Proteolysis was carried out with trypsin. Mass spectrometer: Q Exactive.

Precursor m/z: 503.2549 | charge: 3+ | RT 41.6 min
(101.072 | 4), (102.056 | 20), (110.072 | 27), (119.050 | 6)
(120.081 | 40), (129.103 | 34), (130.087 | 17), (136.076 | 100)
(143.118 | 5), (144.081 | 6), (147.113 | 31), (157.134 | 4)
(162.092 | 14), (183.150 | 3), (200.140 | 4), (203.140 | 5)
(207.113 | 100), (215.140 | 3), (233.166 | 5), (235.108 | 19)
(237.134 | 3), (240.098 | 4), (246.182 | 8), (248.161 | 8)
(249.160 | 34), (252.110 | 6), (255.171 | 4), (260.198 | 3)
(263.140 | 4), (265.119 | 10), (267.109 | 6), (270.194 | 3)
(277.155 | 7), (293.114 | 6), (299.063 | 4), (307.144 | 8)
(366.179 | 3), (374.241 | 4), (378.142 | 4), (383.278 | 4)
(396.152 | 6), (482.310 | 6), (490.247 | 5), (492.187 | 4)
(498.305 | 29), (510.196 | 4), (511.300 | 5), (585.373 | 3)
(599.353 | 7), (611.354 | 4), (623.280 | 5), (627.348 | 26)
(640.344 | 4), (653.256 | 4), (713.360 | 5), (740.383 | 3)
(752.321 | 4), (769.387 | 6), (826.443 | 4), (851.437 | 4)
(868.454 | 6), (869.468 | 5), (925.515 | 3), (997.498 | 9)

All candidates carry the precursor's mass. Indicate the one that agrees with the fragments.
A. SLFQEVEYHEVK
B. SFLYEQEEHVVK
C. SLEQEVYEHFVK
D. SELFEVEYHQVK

B, peptide SFLYEQEEHVVK.

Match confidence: confident, 99%
Interpreted peaks: 147.113 [y1+], 246.182 [y2+], 482.310 [y4+], 611.354 [y5+], 868.454 [y7+], 997.498 [y8+], 235.108 [b2+], 129.103 [y1-H2O+], 130.087 [y1-NH3+], 490.247 [y8-H2O++], 623.280 [b10-NH3++], 207.113 [a2+], 237.134 [HV internal], 249.160 [LY-CO internal], 265.119 [YE-CO internal], 267.109 [EH internal], 277.155 [LY internal], 293.114 [YE internal], 366.179 [EHV internal], 378.142 [EEH-H2O internal], 396.152 [EEH internal], 101.072 [Imm-Q], 102.056 [Imm-E], 110.072 [Imm-H], 120.081 [Imm-F], 136.076 [Imm-Y]